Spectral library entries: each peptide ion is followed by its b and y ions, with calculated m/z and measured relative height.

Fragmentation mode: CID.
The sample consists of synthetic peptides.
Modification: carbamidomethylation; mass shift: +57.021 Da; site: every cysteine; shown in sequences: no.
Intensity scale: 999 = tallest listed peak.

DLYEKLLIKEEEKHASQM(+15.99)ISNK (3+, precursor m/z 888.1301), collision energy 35
- 261.1557, 27 "y2"
- 325.1632, 13 "b5²⁺"
- 348.1878, 161 "y3"
- 392.1816, 88 "b3"
- 412.2025, 10 "y7²⁺"
- 438.2473, 4 "b7²⁺"
- 461.2718, 84 "y4"
- 516.2505, 424 "y9²⁺"
- 521.2242, 147 "b4"
- 580.2980, 181 "y10²⁺"
- 608.3073, 69 "y5"
- 623.3581, 34 "b10²⁺"
- 644.8193, 213 "y11²⁺"
- 649.3192, 101 "b5"
- 687.8794, 63 "b11²⁺"
- 709.3406, 234 "y12²⁺"
- 736.3658, 90 "y6"
- 752.4007, 149 "b12²⁺"
- 762.4033, 417 "b6"
- 773.8619, 250 "y13²⁺"
- 816.4482, 999 "b13²⁺"
- 823.3978, 583 "y7"
- 837.9094, 516 "y14²⁺"
- 875.4873, 593 "b7"
- 894.4349, 219 "y8"
- 894.4515, 219 "y15²⁺"
- 920.4962, 535 "b15²⁺"
- 950.9935, 661 "y16²⁺"
- 964.0122, 168 "b16²⁺"
- 988.5714, 350 "b8"
- 1007.5355, 808 "y17²⁺"
- 1028.0415, 166 "b17²⁺"
- 1031.4939, 759 "y9"
- 1071.5830, 588 "y18²⁺"
- 1101.5592, 116 "b18²⁺"
- 1116.6664, 88 "b9"
- 1136.1042, 410 "y19²⁺"
- 1158.1012, 330 "b19²⁺"
- 1159.5889, 283 "y10"
- 1201.6172, 250 "b20²⁺"
- 1217.6360, 377 "y20²⁺"
- 1245.7089, 112 "b10"
- 1258.6387, 294 "b21²⁺"
- 1288.6315, 48 "y11"
- 1374.7515, 169 "b11"
- 1417.6740, 13 "y12"
- 1503.7941, 135 "b12"
- 1546.7166, 15 "y13"
- 1631.8890, 141 "b13"
- 1674.8115, 6 "y14"

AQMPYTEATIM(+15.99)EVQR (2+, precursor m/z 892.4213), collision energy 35
- 303.1775, 43 "y2"
- 331.1435, 47 "b3"
- 402.2459, 43 "y3"
- 428.1962, 8 "b4"
- 446.7315, 4 "y7²⁺"
- 482.2500, 5 "y8²⁺"
- 531.2885, 115 "y4"
- 591.2595, 38 "b5"
- 597.2952, 11 "y10²⁺"
- 678.3239, 315 "y5"
- 692.3073, 47 "b6"
- 727.3532, 999 "y12²⁺"
- 791.4080, 205 "y6"
- 792.8735, 948 "y13²⁺"
- 821.3498, 147 "b7"
- 963.4928, 262 "y8"
- 993.4346, 57 "b9"
- 1092.5354, 128 "y9"
- 1106.5187, 79 "b10"
- 1193.5830, 116 "y10"
- 1253.5541, 49 "b11"
- 1356.6464, 30 "y11"
- 1382.5967, 37 "b12"
- 1453.6991, 424 "y12"
- 1481.6650, 49 "b13"
- 1584.7396, 54 "y13"
- 1609.7236, 34 "b14"

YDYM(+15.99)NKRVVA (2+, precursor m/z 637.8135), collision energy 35
- 189.1234, 5 "y2"
- 279.0975, 48 "b2"
- 288.1918, 3 "y3"
- 343.7190, 12 "y6²⁺"
- 416.1707, 1 "b6²⁺"
- 417.2367, 27 "y7²⁺"
- 442.1609, 28 "b3"
- 444.2929, 105 "y4"
- 494.2213, 53 "b7²⁺"
- 498.7684, 999 "y8²⁺"
- 543.7555, 128 "b8²⁺"
- 556.2819, 65 "y9²⁺"
- 572.3879, 38 "y5"
- 589.1963, 31 "b4"
- 593.2897, 501 "b9²⁺"
- 686.4308, 84 "y6"
- 703.2392, 14 "b5"
- 831.3342, 8 "b6"
- 833.4662, 34 "y7"
- 987.4353, 22 "b7"
- 996.5295, 16 "y8"
- 1086.5037, 6 "b8"
- 1111.5564, 1 "y9"

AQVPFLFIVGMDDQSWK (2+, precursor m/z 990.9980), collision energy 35
- 299.1714, 26 "b3"
- 333.1921, 12 "y2"
- 396.2242, 6 "b4"
- 420.2242, 44 "y3"
- 533.2371, 2 "y9²⁺"
- 543.2925, 25 "b5"
- 548.2827, 39 "y4"
- 656.3766, 128 "b6"
- 663.3097, 64 "y5"
- 663.3134, 64 "y11²⁺"
- 778.3366, 185 "y6"
- 793.3896, 16 "y13²⁺"
- 803.4450, 180 "b7"
- 841.9160, 999 "y14²⁺"
- 891.4502, 331 "y15²⁺"
- 909.3771, 191 "y7"
- 916.5291, 357 "b8"
- 955.4795, 20 "y16²⁺"
- 966.3986, 938 "y8"
- 1015.5975, 330 "b9"
- 1065.4669, 479 "y9"
- 1072.6190, 125 "b10"
- 1178.5510, 328 "y10"
- 1203.6594, 114 "b11"
- 1318.6864, 41 "b12"
- 1325.6195, 439 "y11"
- 1433.7134, 35 "b13"
- 1438.7035, 76 "y12"
- 1561.7720, 45 "b14"
- 1585.7720, 26 "y13"
- 1648.8040, 24 "b15"
- 1682.8247, 523 "y14"
- 1781.8931, 37 "y15"
- 1834.8833, 32 "b16"

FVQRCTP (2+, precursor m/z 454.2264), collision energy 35
- 217.1183, 30 "y2"
- 247.1441, 158 "b2"
- 266.1555, 1 "b4²⁺"
- 331.1580, 33 "y5²⁺"
- 346.1709, 5 "b5²⁺"
- 375.2027, 55 "b3"
- 377.1489, 12 "y3"
- 380.6922, 19 "y6²⁺"
- 396.6947, 669 "b6²⁺"
- 531.3038, 28 "b4"
- 533.2501, 73 "y4"
- 661.3086, 428 "y5"
- 691.3344, 49 "b5"
- 760.3770, 13 "y6"
- 792.3821, 999 "b6"

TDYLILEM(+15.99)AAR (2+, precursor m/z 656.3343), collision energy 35
- 217.0819, 19 "b2"
- 246.1561, 100 "y2"
- 297.1392, 4 "y5²⁺"
- 317.1932, 86 "y3"
- 353.6812, 1 "y6²⁺"
- 380.1452, 213 "b3"
- 410.2233, 14 "y7²⁺"
- 464.2286, 182 "y4"
- 493.2293, 302 "b4"
- 548.2970, 228 "y9²⁺"
- 593.2712, 589 "y5"
- 606.3134, 483 "b5"
- 706.3552, 999 "y6"
- 719.3974, 277 "b6"
- 819.4393, 629 "y7"
- 848.4400, 124 "b7"
- 932.5234, 173 "y8"
- 995.4754, 87 "b8"
- 1066.5126, 194 "b9"
- 1095.5867, 63 "y9"
- 1137.5497, 200 "b10"
- 1210.6136, 2 "y10"

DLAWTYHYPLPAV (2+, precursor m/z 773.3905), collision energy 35
- 229.1183, 14 "b2"
- 286.1761, 349 "y3"
- 300.1554, 30 "b3"
- 399.2602, 13 "y4"
- 444.2060, 1 "b7²⁺"
- 480.2529, 1 "y8²⁺"
- 486.2347, 36 "b4"
- 496.3130, 41 "y5"
- 525.7376, 3 "b8²⁺"
- 530.7767, 2 "y9²⁺"
- 574.2640, 6 "b9²⁺"
- 587.2824, 40 "b5"
- 623.8164, 83 "y10²⁺"
- 630.8060, 20 "b10²⁺"
- 659.3350, 131 "y11²⁺"
- 659.3763, 131 "y6"
- 679.3324, 185 "b11²⁺"
- 714.8510, 508 "b12²⁺"
- 750.3457, 39 "b6"
- 796.4352, 41 "y7"
- 887.4046, 36 "b7"
- 959.4985, 97 "y8"
- 1050.4680, 78 "b8"
- 1060.5463, 170 "y9"
- 1147.5208, 18 "b9"
- 1246.6255, 50 "y10"
- 1260.6047, 999 "b10"
- 1317.6626, 13 "y11"
- 1428.6947, 4 "b12"

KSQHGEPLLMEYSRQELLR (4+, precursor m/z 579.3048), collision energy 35
- 175.1190, 24 "y1"
- 180.0959, 2 "b5³⁺"
- 201.1472, 9 "y3²⁺"
- 216.1343, 13 "b2"
- 223.1101, 4 "b6³⁺"
- 241.1295, 22 "b4²⁺"
- 255.4610, 6 "b7³⁺"
- 269.6403, 15 "b5²⁺"
- 272.1680, 7 "y6³⁺"
- 288.2030, 30 "y2"
- 293.1557, 3 "b8³⁺"
- 301.1786, 8 "y7³⁺"
- 329.6978, 35 "y5²⁺"
- 330.8504, 7 "b9³⁺"
- 334.1616, 206 "b6²⁺"
- 344.1928, 10 "b3"
- 374.5306, 79 "b10³⁺"
- 382.6879, 48 "b7²⁺"
- 401.2871, 47 "y3"
- 407.7483, 25 "y6²⁺"
- 417.5448, 75 "b11³⁺"
- 439.2299, 348 "b8²⁺"
- 442.2274, 109 "y10³⁺"
- 451.2643, 68 "y7²⁺"
- 471.8992, 32 "b12³⁺"
- 479.9221, 96 "y11³⁺"
- 481.2518, 117 "b4"
- 495.7720, 439 "b9²⁺"
- 517.6168, 36 "y12³⁺"
- 530.3297, 48 "y4"
- 532.7960, 270 "y8²⁺"
- 538.2732, 45 "b5"
- 549.9678, 485 "y13³⁺"
- 552.9436, 111 "b14³⁺"
- 561.2922, 231 "b10²⁺"
- 595.6298, 23 "b15³⁺"
- 597.3173, 562 "y9²⁺"
- 611.9891, 26 "y15³⁺"
- 625.8135, 97 "b11²⁺"
- 657.6754, 55 "y16³⁺"
- 658.3882, 124 "y5"
- 662.8375, 616 "y10²⁺"
- 667.3158, 297 "b6"
- 676.3387, 28 "b17³⁺"
- 700.3616, 45 "y17³⁺"
- 707.3452, 15 "b12²⁺"
- 719.3796, 999 "y11²⁺"
- 729.3723, 475 "y18³⁺"
- 750.8612, 16 "b13²⁺"
- 764.3686, 9 "b7"
- 775.9216, 152 "y12²⁺"
- 814.4894, 11 "y6"
- 824.4480, 743 "y13²⁺"
- 877.4526, 66 "b8"
- 888.9693, 26 "y14²⁺"
- 901.5214, 7 "y7"
- 917.4800, 117 "y15²⁺"
- 957.4623, 7 "b16²⁺"
- 986.0095, 18 "y16²⁺"
- 990.5367, 37 "b9"
- 1014.0044, 8 "b17²⁺"
- 1050.0387, 2 "y17²⁺"
- 1064.5847, 1 "y8"
- 1070.5464, 2 "b18²⁺"
- 1093.5548, 1 "y18²⁺"
- 1121.5771, 6 "b10"
- 1193.6273, 37 "y9"
- 1250.6198, 1 "b11"

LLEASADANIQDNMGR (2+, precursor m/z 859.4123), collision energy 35
- 356.2180, 79 "b3"
- 363.1809, 70 "y3"
- 427.2551, 96 "b4"
- 474.2218, 36 "y8²⁺"
- 477.2238, 205 "y4"
- 509.7404, 11 "y9²⁺"
- 514.2871, 98 "b5"
- 567.2538, 87 "y10²⁺"
- 585.3243, 159 "b6"
- 592.2508, 467 "y5"
- 602.7724, 11 "y11²⁺"
- 646.2884, 44 "y12²⁺"
- 700.3512, 231 "b7"
- 720.3093, 784 "y6"
- 771.3883, 188 "b8"
- 833.3934, 397 "y7"
- 885.4312, 97 "b9"
- 947.4363, 529 "y8"
- 998.5153, 311 "b10"
- 1018.4734, 575 "y9"
- 1126.5739, 145 "b11"
- 1133.5004, 999 "y10"
- 1204.5375, 602 "y11"
- 1241.6008, 129 "b12"
- 1291.5696, 511 "y12"
- 1355.6438, 40 "b13"
- 1362.6067, 287 "y13"
- 1486.6842, 70 "b14"
- 1491.6493, 77 "y14"
- 1543.7057, 29 "b15"

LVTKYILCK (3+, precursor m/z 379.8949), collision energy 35
- 147.1128, 2 "y1"
- 210.6174, 4 "y3²⁺"
- 213.1598, 92 "b2"
- 221.6548, 1 "b4²⁺"
- 267.1594, 4 "y4²⁺"
- 303.1865, 2 "b5²⁺"
- 307.1435, 13 "y2"
- 314.2074, 2 "b3"
- 348.6911, 22 "y5²⁺"
- 359.7285, 10 "b6²⁺"
- 412.7386, 9 "y6²⁺"
- 420.2275, 60 "y3"
- 442.3024, 3 "b4"
- 463.2624, 999 "y7²⁺"
- 496.2859, 1 "b8²⁺"
- 512.7966, 191 "y8²⁺"
- 533.3116, 11 "y4"
- 605.3657, 6 "b5"
- 696.3749, 28 "y5"
- 718.4498, 3 "b6"
- 824.4698, 3 "y6"
- 831.5339, 1 "b7"
- 925.5176, 1 "y7"

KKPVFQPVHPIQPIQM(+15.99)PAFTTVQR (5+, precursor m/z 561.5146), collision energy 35
- 175.1190, 41 "y1"
- 227.1628, 13 "b4²⁺"
- 243.4866, 13 "b6³⁺"
- 252.1505, 8 "y4²⁺"
- 257.1972, 8 "b2"
- 275.8376, 34 "b7³⁺"
- 302.6743, 26 "y5²⁺"
- 303.1775, 65 "y2"
- 308.8604, 6 "b8³⁺"
- 354.2500, 30 "b3"
- 354.5467, 30 "b9³⁺"
- 376.2085, 79 "y6²⁺"
- 402.2459, 102 "y3"
- 413.2527, 20 "b7²⁺"
- 424.5923, 58 "b11³⁺"
- 453.3184, 12 "b4"
- 460.2534, 360 "y8²⁺"
- 462.7869, 39 "b8²⁺"
- 499.6294, 75 "b13³⁺"
- 503.2936, 189 "y4"
- 531.3163, 102 "b9²⁺"
- 537.3241, 201 "b14³⁺"
- 579.8428, 255 "b10²⁺"
- 580.0103, 255 "b15³⁺"
- 604.3413, 476 "y5"
- 627.3331, 35 "y16³⁺"
- 636.3848, 92 "b11²⁺"
- 654.3425, 57 "y11²⁺"
- 660.3559, 23 "y17³⁺"
- 661.3730, 54 "b17³⁺"
- 685.0521, 553 "b18³⁺"
- 692.7068, 43 "y18³⁺"
- 700.4141, 377 "b12²⁺"
- 702.8688, 40 "y12²⁺"
- 728.4454, 45 "b6"
- 734.0748, 161 "b19³⁺"
- 735.3930, 86 "y19³⁺"
- 751.4097, 999 "y6"
- 766.8981, 30 "y13²⁺"
- 767.7574, 35 "b20³⁺"
- 784.4158, 25 "y20³⁺"
- 801.4399, 22 "b21³⁺"
- 805.4825, 85 "b14²⁺"
- 822.4468, 41 "y7"
- 823.4402, 26 "y14²⁺"
- 825.4981, 10 "b7"
- 834.4628, 33 "b22³⁺"
- 849.7896, 9 "y22³⁺"
- 869.5118, 90 "b15²⁺"
- 877.1489, 10 "b23³⁺"
- 892.4879, 7 "y23³⁺"
- 919.4996, 188 "y8"
- 924.5665, 4 "b8"
- 940.4960, 3 "y16²⁺"
- 943.0295, 60 "b16²⁺"
- 991.5558, 3 "b17²⁺"
- 1038.5566, 2 "y18²⁺"
- 1061.6255, 1 "b9"
- 1066.5350, 4 "y9"
- 1158.6782, 4 "b10"
- 1307.6776, 1 "y11"
- 1338.2281, 1 "y23²⁺"

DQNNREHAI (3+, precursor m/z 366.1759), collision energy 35
- 132.1019, 30 "y1"
- 203.1390, 28 "y2"
- 235.1239, 21 "y4²⁺"
- 244.0928, 125 "b2"
- 313.1745, 40 "y5²⁺"
- 314.6435, 21 "b5²⁺"
- 358.1357, 134 "b3"
- 370.1959, 23 "y6²⁺"
- 379.1648, 6 "b6²⁺"
- 427.2174, 999 "y7²⁺"
- 447.6943, 41 "b7²⁺"
- 469.2405, 53 "y4"
- 472.1786, 7 "b4"
- 483.2128, 284 "b8²⁺"
- 491.2467, 49 "y8²⁺"
- 625.3416, 1 "y5"
- 628.2798, 2 "b5"
- 739.3846, 1 "y6"
- 757.3223, 3 "b6"